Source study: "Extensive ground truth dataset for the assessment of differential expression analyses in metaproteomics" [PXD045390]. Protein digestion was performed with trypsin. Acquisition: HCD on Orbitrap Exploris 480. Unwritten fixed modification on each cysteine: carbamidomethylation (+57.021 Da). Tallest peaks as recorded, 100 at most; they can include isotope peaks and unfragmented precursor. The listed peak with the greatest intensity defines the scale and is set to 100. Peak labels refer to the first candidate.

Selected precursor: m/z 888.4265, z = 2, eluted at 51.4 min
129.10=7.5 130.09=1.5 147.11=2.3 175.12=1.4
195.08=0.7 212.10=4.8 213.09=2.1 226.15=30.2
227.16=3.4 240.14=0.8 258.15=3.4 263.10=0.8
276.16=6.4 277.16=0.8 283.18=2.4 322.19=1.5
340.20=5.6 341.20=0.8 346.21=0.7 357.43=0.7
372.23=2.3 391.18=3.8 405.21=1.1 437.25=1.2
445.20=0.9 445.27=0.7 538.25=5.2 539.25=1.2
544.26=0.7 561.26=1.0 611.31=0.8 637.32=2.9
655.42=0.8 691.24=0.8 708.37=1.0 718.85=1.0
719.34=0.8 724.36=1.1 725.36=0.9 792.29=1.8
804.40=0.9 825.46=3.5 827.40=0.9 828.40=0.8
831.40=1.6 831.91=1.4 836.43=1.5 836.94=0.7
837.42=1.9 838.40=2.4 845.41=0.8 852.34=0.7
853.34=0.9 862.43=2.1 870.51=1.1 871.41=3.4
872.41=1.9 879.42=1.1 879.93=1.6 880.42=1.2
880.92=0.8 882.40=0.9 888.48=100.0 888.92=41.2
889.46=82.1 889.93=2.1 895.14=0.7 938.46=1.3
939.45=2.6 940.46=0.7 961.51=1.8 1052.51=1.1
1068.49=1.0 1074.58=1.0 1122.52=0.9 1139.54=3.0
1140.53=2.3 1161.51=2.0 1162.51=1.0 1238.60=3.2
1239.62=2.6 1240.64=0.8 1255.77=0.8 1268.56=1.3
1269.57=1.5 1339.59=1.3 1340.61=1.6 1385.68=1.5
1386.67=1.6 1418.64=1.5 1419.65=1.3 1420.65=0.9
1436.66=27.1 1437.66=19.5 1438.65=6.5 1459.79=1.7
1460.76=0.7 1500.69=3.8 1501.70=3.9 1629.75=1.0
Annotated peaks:
m/z 226.15: internal PK
m/z 1436.66: y13
m/z 1437.66: y13 isotope
m/z 129.10: y1-H2O
m/z 1438.65: y13 2nd isotope
m/z 276.16: y2
m/z 340.20: b4
m/z 538.25: y4
m/z 212.10: b3
m/z 1501.70: b15 isotope
m/z 391.18: y3
m/z 1500.69: b15
m/z 227.16: internal PK isotope
m/z 258.15: y2-H2O
m/z 1238.60: b13
m/z 1139.54: b12
m/z 637.32: b7
m/z 939.45: y8
m/z 283.18: internal GPK
m/z 838.40: y7
m/z 147.11: y1
m/z 1140.53: b12 isotope
m/z 837.42: b9
m/z 831.40: y15²⁺
m/z 1269.57: y11 isotope
m/z 322.19: b4-H2O
m/z 1418.64: y13-H2O
m/z 130.09: y1-NH3
m/z 1385.68: b14
m/z 831.91: y15²⁺ isotope
m/z 938.46: b10
m/z 1419.65: y13-H2O isotope
m/z 1339.59: y12
m/z 1268.56: y11
m/z 539.25: y4 isotope
m/z 437.25: b5
m/z 879.42: precursor-H2O²⁺
m/z 1052.51: b11
m/z 724.36: y6
m/z 708.37: b8
m/z 1068.49: y9
m/z 561.26: b12-H2O²⁺
m/z 1629.75: b16
m/z 1122.52: b12-NH3
m/z 725.36: y6 isotope
m/z 1420.65: y13-H2O 2nd isotope
m/z 263.10: internal FD
m/z 341.20: b4 isotope
m/z 277.16: y2 isotope
m/z 940.46: y8 isotope
Possible identities:
1. GGPKPAEAETNSVFDEK, probability 0.99
Modifications: none
Molecular formula: C76H118N20O29
Calculated mass: 1774.8374 Da
Error: +0.6 ppm
Explained intensity: 40%
Backbone bonds with an ion: 15 of 16
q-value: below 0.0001
Neutral mass: 1774.838 Da
Order taken from the database: none